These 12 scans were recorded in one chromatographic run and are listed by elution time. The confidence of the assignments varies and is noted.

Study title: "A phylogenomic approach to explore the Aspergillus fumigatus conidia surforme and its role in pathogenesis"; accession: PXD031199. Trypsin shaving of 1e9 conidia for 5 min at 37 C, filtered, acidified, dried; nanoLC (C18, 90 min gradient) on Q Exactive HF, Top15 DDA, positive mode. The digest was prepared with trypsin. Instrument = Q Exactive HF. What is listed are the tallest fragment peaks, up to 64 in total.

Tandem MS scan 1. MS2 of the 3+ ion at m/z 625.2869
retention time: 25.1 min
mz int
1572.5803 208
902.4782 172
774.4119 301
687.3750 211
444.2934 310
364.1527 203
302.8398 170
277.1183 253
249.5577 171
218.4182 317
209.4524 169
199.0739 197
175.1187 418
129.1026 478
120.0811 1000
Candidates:
* EDSDRMTHQSGADVAVR, strong
Fragment annotation:
175.12	y_1
444.29	y_4
687.38	y_7
774.41	y_8
902.48	y_9

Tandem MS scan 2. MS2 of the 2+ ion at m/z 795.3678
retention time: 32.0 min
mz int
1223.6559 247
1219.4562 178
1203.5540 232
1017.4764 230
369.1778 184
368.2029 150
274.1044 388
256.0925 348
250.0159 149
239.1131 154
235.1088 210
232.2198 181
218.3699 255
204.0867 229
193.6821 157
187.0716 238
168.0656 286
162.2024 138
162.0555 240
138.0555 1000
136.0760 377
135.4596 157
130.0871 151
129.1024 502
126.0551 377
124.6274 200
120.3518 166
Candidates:
* ADSIWANDRDANNK, strong
Fragment annotation:
1017.48	y_9
1203.55	y_10
187.07	b_2
274.10	b_3
129.10	y_1-H2O
130.09	y_1-NH3
256.09	b_3-H2O
369.18	b_4-H2O

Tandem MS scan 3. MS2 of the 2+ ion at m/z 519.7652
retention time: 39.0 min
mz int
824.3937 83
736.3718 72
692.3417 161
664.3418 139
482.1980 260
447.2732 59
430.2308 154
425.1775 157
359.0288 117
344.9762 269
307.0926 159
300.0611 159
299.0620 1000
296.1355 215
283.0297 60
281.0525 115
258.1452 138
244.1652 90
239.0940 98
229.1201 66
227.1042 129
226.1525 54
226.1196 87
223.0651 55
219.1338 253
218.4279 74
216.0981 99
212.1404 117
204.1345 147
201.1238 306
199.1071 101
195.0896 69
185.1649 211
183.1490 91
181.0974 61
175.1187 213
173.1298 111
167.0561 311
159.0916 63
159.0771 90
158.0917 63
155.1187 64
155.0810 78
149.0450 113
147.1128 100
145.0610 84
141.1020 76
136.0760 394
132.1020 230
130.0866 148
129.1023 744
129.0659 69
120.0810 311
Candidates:
* SAHEGPIAGSL, very strong
Fragment annotation:
132.10	y_1
219.13	y_2
159.08	b_2
296.14	b_3
425.18	b_4
482.20	b_5
692.34	b_7
201.12	y_2-H2O
258.15	y_3-H2O
664.34	a_7
216.10	int. AGS

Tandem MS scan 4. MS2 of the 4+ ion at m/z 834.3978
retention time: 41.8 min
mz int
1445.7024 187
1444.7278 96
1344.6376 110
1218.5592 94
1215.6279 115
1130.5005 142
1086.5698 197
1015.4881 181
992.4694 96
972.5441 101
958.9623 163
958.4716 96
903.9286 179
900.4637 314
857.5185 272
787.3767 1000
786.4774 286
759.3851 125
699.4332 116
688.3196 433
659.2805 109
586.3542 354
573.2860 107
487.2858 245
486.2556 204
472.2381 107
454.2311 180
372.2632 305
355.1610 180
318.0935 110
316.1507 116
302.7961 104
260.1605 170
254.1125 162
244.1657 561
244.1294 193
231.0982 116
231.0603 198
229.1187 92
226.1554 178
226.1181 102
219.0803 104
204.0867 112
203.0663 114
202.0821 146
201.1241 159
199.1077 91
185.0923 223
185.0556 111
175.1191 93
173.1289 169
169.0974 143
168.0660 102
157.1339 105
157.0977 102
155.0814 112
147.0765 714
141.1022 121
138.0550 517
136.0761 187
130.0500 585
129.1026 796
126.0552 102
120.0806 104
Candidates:
* KLEDSDVIDDSNSPSSTVTEENN[+0.9840]ASIVDKPK, strong
* KLEDSDVIDDSNSPSSTVTEEN[+0.9840]NASIVDKPK, very weak
The site of the modification is ambiguous.
Fragment annotation (first sequence):
244.17	y_2
372.26	y_3
487.29	y_4
586.35	y_5
699.43	y_6
786.48	y_7
857.52	y_8
972.54	y_9
1086.57	y_10
1215.63	y_11
1344.64	y_12
1445.70	y_13
958.96	y_18++
486.26	b_4
573.29	b_5
688.32	b_6
787.38	b_7
900.46	b_8
1015.49	b_9
1130.50	b_10
129.10	y_1-H2O
226.16	y_2-H2O
759.39	a_7
157.10	int. SP-CO
173.13	int. TV-CO
185.06	int. DS-H2O
185.09	int. SP
201.12	int. TV
202.08	int. SN
203.07	int. DS
229.12	int. ID
231.06	int. DD
231.10	int. TE
244.13	int. DK
318.09	int. DSD
472.24	int. PSSTV

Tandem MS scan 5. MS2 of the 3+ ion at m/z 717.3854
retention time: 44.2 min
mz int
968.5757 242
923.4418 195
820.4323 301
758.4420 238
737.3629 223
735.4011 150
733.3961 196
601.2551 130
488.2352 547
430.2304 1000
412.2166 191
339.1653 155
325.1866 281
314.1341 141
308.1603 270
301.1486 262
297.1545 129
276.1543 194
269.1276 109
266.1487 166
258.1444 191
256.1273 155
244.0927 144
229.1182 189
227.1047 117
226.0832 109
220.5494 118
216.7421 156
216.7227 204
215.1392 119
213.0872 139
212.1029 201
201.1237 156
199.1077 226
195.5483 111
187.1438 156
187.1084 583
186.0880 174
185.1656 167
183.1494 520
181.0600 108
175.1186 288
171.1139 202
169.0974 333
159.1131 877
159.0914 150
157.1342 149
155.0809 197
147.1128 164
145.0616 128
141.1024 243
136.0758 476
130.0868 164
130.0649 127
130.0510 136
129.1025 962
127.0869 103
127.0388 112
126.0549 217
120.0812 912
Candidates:
* SVNPIPASGTSGNPISLKPGEK, strong
Fragment annotation:
147.11	y_1
276.15	y_2
430.23	y_4
758.44	y_7
968.58	y_9
820.43	y_17++
187.11	b_2
301.15	b_3
129.10	y_1-H2O
130.09	y_1-NH3
258.14	y_2-H2O
412.22	y_4-H2O
169.10	b_2-H2O
159.11	a_2
256.13	int. PAS
325.19	int. NPI

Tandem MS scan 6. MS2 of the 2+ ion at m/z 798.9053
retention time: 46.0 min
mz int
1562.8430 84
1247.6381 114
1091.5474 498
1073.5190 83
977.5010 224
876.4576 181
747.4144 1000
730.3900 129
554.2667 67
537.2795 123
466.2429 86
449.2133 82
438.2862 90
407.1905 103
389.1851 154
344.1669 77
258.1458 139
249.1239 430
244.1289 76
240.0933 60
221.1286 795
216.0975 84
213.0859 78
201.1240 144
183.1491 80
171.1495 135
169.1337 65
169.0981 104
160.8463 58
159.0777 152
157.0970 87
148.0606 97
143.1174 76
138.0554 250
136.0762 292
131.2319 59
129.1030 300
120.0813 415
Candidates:
* TFTGVNTEPIARYQ, very strong
Fragment annotation:
466.24	y_3
537.28	y_4
747.41	y_6
876.46	y_7
977.50	y_8
1091.55	y_9
1247.64	y_11
249.12	b_2
407.19	b_4
449.21	y_3-NH3
730.39	y_6-NH3
389.19	b_4-H2O
221.13	a_2
129.10	int. GV-CO
157.10	int. GV
159.08	int. TG
216.10	int. NT
258.15	int. TGV
120.08	imm. F
136.08	imm. Y

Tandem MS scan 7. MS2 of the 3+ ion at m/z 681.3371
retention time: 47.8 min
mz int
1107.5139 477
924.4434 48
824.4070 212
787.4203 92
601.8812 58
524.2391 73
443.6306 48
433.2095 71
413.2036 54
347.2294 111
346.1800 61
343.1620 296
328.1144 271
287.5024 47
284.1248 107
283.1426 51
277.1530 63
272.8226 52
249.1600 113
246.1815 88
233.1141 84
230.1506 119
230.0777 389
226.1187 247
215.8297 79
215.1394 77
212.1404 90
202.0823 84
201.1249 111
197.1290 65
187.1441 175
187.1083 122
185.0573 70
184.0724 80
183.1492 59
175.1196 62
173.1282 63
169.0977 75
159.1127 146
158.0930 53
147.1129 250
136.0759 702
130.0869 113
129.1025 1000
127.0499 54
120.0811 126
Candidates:
* NDLYLSTKPGEPAYFGNR, strong
Fragment annotation:
175.12	y_1
346.18	y_3
824.41	y_7
230.08	b_2
343.16	b_3
158.09	y_1-NH3
202.08	a_2
284.12	int. PGE
120.08	imm. F
136.08	imm. Y

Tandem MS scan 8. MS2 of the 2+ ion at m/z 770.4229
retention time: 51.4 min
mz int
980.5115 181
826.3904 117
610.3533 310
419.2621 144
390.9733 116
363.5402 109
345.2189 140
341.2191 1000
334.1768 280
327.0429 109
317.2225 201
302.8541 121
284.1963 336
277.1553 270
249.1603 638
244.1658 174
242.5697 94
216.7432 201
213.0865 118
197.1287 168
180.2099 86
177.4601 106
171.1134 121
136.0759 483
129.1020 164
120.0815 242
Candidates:
* LYLGLPDSAPATPPK, weak
* LYIGLPDSAPATPPK, weak
These differ only by I and L, which have the same mass.
Fragment annotation (first sequence):
244.17	y_2
341.22	y_3
610.35	y_6
980.51	y_10
277.16	b_2
129.10	y_1-H2O
249.16	a_2
171.11	int. LG
213.09	int. PD
284.20	int. LGL
334.18	int. YLG
136.08	imm. Y

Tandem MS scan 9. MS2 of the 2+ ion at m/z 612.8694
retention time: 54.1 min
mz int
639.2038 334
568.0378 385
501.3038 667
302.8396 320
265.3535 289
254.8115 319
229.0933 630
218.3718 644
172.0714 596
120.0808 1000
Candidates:
* NGGLLGVIPVASK, moderate
Fragment annotation:
501.30	y_5
172.07	b_2
229.09	b_3

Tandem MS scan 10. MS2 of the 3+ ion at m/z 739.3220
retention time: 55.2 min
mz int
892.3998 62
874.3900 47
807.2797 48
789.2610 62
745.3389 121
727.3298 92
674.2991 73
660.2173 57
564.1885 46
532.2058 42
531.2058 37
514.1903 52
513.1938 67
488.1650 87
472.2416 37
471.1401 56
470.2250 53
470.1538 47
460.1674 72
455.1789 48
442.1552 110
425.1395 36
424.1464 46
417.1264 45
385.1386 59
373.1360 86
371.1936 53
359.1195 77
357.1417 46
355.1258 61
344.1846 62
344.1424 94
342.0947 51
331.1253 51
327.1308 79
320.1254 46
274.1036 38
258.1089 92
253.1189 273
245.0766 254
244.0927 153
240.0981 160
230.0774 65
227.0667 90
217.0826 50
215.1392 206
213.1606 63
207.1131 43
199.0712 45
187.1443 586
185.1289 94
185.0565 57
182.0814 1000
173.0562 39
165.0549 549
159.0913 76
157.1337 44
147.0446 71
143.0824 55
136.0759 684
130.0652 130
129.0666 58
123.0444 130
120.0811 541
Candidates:
* TIEQSDAFGDEDQDEVLAAY, strong
Fragment annotation:
182.08	y_1
253.12	y_2
215.14	b_2
344.18	b_3
472.24	b_4
674.30	b_6
745.34	b_7
892.40	b_8
727.33	b_7-H2O
874.39	b_8-H2O
187.14	a_2
143.08	int. AA
157.13	int. LA-CO
173.06	int. GD
185.13	int. LA
213.16	int. VL
217.08	int. DE-CO
227.07	int. DE-H2O
240.10	int. EQ-H2O
244.09	int. DQ
245.08	int. DE
258.11	int. EQ
274.10	int. SDA
320.13	int. FGD
331.13	int. QSD
355.13	int. EDQ-H2O
359.12	int. DQD
371.19	int. IEQ
373.14	int. EDQ
417.13	int. GDED
460.17	int. EQSD
488.17	int. DEDQ
120.08	imm. F
136.08	imm. Y

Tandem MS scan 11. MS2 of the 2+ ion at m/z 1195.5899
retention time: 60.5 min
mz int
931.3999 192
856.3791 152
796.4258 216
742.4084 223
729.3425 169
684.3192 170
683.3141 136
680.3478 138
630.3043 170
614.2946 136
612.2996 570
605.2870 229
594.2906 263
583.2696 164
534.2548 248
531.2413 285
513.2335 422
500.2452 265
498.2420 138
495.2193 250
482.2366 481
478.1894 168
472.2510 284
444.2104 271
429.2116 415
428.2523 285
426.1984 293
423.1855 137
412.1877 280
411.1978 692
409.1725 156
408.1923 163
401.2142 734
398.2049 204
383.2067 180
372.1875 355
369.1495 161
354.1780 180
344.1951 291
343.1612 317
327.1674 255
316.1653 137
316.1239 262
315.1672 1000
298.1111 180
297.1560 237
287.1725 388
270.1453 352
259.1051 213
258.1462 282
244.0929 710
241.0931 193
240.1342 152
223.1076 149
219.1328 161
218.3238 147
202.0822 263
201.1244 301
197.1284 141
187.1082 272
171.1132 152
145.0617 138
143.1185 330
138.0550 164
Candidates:
* AGDVTSVDEGIGSGLLSNLAGGGSGIS, strong
Fragment annotation:
219.13	y_2
534.25	y_7
605.29	y_8
244.09	b_3
343.16	b_4
444.21	b_5
531.24	b_6
630.30	b_7
931.40	b_10
201.12	y_2-H2O
258.15	y_3-H2O
426.20	b_5-H2O
513.23	b_6-H2O
612.30	b_7-H2O
856.38	b_9-H2O
315.17	a_4
202.08	int. GSG
259.11	int. GGGS
428.25	int. LLSN

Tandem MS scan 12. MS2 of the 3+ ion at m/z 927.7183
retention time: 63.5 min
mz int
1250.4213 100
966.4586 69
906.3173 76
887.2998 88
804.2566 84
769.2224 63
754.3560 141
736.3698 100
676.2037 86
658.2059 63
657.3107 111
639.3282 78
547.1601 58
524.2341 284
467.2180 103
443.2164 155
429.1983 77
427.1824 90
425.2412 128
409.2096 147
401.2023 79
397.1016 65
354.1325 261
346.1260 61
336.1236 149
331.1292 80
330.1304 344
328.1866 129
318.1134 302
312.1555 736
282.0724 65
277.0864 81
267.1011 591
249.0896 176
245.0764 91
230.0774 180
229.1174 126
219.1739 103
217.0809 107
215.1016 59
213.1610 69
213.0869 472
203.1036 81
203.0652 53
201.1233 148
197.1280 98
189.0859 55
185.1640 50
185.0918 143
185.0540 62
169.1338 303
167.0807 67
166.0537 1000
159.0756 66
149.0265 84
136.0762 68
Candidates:
* NDSDDEQTEDTPDPVDIVDDVLSTM[+15.9949], strong
Fragment annotation:
166.05	y_1
267.10	y_2
354.13	y_3
467.22	y_4
230.08	b_2
547.16	b_5
676.20	b_6
804.26	b_7
1250.42	b_11
203.10	y_2-CH4SO
249.09	y_2-H2O
336.12	y_3-H2O
658.21	b_6-H2O
887.30	b_8-H2O
312.16	int. DPV
328.19	int. VDI
330.13	int. VDD
346.13	int. TED
409.21	int. PDPV
425.24	int. PVDI
427.18	int. DPVD
429.20	int. VDDV
443.22	int. DIVD
524.23	int. PDPVD